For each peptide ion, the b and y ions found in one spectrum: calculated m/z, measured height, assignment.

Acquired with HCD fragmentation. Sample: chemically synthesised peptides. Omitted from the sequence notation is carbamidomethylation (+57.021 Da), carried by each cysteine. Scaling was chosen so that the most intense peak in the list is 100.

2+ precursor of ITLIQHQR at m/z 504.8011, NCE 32
175.119(14%)[y1] 215.139(44%)[b2] 284.651(5%)[y4²⁺] 303.178(18%)[y2] 328.223(10%)[b3] 341.193(25%)[y5²⁺] 397.735(39%)[y6²⁺] 440.236(45%)[y3]
441.307(2%)[b4] 448.259(51%)[y7²⁺] 568.295(100%)[y4] 681.379(87%)[y5] 706.425(1%)[b6] 794.463(89%)[y6] 834.483(1%)[b7] 895.511(47%)[y7]

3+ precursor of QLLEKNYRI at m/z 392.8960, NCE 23
132.102(14%)[y1] 242.150(4%)[b2] 283.158(2%)[y4²⁺] 288.203(11%)[y2] 347.206(32%)[y5²⁺] 411.727(52%)[y6²⁺] 451.266(32%)[y3] 468.269(100%)[y7²⁺]
524.811(21%)[y8²⁺] 565.309(49%)[y4] 693.404(15%)[y5] 822.447(8%)[y6]

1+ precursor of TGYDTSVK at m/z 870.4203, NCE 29
333.213(76%)[y3] 434.261(100%)[y4] 437.167(49%)[b4] 538.214(46%)[b5] 549.288(42%)[y5] 625.246(48%)[b6] 712.351(32%)[y6] 724.315(57%)[b7]

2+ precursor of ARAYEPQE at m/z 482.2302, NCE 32
148.060(14%)[y1] 228.146(3%)[b2] 276.119(3%)[y2] 296.148(3%)[b5²⁺] 299.183(2%)[b3] 344.674(4%)[b6²⁺] 373.172(9%)[y3] 462.246(17%)[b4]
591.289(100%)[b5] 688.341(8%)[b6] 816.400(14%)[b7]

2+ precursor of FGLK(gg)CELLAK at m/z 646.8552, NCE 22
147.113(31%)[y1] 205.097(11%)[b2] 218.150(49%)[y2] 318.181(11%)[b3] 331.234(27%)[y3] 444.318(16%)[y4] 481.742(3%)[b7²⁺] 488.268(43%)[y7²⁺]
538.284(5%)[b8²⁺] 544.810(100%)[y8²⁺] 560.319(50%)[b4] 573.321(63%)[y9²⁺] 720.350(8%)[b5] 733.391(73%)[y6] 849.392(12%)[b6] 962.476(24%)[b7]
975.529(40%)[y7] 1075.560(42%)[b8] 1145.635(5%)[y9] 1146.598(40%)[b9]